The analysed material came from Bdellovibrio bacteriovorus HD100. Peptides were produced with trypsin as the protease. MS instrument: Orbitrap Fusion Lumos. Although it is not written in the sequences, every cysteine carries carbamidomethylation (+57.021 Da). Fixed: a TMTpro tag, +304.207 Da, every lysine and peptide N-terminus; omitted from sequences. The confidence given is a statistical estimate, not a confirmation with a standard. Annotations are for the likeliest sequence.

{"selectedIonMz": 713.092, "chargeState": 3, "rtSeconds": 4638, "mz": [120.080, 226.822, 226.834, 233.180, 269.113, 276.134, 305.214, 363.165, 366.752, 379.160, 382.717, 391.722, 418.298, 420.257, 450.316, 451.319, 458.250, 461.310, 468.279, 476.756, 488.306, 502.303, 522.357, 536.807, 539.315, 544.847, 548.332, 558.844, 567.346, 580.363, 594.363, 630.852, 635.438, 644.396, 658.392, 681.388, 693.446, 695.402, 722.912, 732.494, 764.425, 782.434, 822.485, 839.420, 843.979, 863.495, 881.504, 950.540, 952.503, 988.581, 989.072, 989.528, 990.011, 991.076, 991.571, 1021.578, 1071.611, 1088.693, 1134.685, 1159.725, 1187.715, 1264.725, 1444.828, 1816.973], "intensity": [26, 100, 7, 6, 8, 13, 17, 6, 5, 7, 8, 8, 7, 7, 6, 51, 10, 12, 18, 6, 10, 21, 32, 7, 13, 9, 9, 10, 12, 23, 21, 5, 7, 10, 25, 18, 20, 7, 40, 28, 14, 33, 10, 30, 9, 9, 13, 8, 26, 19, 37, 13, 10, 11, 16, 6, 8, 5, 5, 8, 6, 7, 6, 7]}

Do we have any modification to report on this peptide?
None to report.

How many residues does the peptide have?
The peptide is 13 residues long.

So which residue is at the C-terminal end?
That is lysine (K).

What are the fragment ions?
120.080 imm. F | 305.214 intact tag | 420.257 b5-NH3 2+ | 451.319 y1 | 461.310 b1 | 502.303 b6 2+ | 558.844 b7 2+ | 580.363 y2 | 594.363 b8 2+ | 658.392 b9 2+ | 693.446 y3 | 722.912 b10 2+ | 822.485 y4 | 843.979 b12 2+ | 950.540 y5 | 1021.578 y6 | 1159.725 a8 | 1187.715 b8 | 1444.828 b10

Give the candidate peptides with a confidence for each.
RPQLGFIAQELEK
Assignment confidence: secure, 99%

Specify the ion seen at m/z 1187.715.
m/z 1187.715: b8, the first 8 residues (RPQLGFIA), charge 1+.